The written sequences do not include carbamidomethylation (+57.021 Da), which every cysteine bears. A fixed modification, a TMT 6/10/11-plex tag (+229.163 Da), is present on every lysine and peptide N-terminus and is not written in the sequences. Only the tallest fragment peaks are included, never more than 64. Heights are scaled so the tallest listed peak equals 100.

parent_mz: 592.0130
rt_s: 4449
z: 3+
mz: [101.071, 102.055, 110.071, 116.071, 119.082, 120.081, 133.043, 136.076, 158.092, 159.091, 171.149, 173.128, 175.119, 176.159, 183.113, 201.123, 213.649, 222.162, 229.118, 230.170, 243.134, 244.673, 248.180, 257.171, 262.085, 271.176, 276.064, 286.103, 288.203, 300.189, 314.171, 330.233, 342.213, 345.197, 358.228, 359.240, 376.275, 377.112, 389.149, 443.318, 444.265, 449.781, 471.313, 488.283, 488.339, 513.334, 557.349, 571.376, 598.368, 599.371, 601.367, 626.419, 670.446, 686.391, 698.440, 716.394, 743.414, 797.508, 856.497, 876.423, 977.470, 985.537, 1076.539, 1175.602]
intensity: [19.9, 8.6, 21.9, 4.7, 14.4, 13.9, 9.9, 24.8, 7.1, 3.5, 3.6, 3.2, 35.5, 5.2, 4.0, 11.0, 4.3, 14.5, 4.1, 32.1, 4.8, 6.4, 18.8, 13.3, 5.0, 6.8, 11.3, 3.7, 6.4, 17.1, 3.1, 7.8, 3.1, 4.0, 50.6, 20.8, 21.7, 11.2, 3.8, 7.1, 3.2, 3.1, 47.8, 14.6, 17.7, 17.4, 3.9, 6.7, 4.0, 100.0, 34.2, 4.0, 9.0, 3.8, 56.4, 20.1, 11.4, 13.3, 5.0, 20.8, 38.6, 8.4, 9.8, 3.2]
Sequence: DVLEGLEYLHK (0.99)
Formula: C76[13C]8H134N16[15N]2O23 | Error: +5.3 ppm | Bonds covered: 10 of 10 | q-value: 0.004 | From protein: Serine/threonine-protein kinase OSR1 (oxsr1b, A0A669CI24) | Protein positions: 129-139 | Observed mass: 1773.017 Da
Matched peaks: 102.055 imm(E) | 110.071 imm(H) | 136.076 imm(Y) | 230.170 tag ion | 257.171 y2^2 | 345.197 b1 | 376.275 y1 | 444.265 b2 | 513.334 y2 | 557.349 b3 | 626.419 y3 | 686.391 b4 | 743.414 b5 | 856.497 b6 | 985.537 b7
Likely also present: QIQVVTCDLEALR/3 at m/z 591.99, with 175.119 y1 | 288.203 y2 | 359.240 y3 | 471.313 b2 | 488.283 y4 | 599.371 b3 | 601.367 y5 | 698.440 b4 | 716.394 y6 | 797.508 b5 | 876.423 y7 | 977.470 y8 | 1076.539 y9 | 1175.602 y10

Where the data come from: The sample was obtained from Oreochromis niloticus niloticus. Tissue lysis in urea/SDS, reduction, alkylation, trypsin digestion, TMT labelling, pooling, high-pH reversed-phase fractionation, then nanoLC C18 with Q Exactive MS/MS (m/z 350-1300). Conditions of this sample: fraction: 10. Proteolysis: trypsin. Mass spectrometer Q Exactive, fragmentation HCD.